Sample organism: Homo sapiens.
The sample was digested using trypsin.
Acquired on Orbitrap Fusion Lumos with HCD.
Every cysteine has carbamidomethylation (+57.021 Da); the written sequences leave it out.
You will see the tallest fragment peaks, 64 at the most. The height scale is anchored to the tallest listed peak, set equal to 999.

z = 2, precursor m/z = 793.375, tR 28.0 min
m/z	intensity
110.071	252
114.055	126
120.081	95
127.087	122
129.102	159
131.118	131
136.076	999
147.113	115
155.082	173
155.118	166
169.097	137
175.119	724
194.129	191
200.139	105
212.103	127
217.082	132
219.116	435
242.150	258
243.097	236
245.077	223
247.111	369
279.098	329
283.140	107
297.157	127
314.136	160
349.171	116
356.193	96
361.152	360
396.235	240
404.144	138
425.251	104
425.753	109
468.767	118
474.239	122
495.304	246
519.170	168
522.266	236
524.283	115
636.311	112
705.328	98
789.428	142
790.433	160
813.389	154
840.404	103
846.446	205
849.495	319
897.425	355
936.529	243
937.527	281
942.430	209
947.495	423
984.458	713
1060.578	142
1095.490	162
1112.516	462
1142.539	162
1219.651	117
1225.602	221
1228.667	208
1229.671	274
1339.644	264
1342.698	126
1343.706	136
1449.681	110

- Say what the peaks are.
  175.119 = y1 | 636.311 = y5 | 840.404 = y7 | 897.425 = y8 | 984.458 = y9 | 1112.516 = y10 | 1225.602 = y11 | 1339.644 = y12 | 247.111 = b2 | 361.152 = b3 | 474.239 = b4 | 1095.490 = y10-NH3 | 297.157 = b3-CH4SO | 219.116 = a2 | 120.081 = imm F

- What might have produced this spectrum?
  {"M[Oxidation]VNLQSGGFSCTIR": 0.99}
Probably mixed in: LQNPAITGPAVPYSR, charge 2, m/z 792.43; its peaks: 242.150 = b2 | 356.193 = b3 | 522.266 = y4 | 524.283 = b5 | 789.428 = y7 | 846.446 = y8 | 947.495 = y9 | 1060.578 = y10 | 1228.667 = y12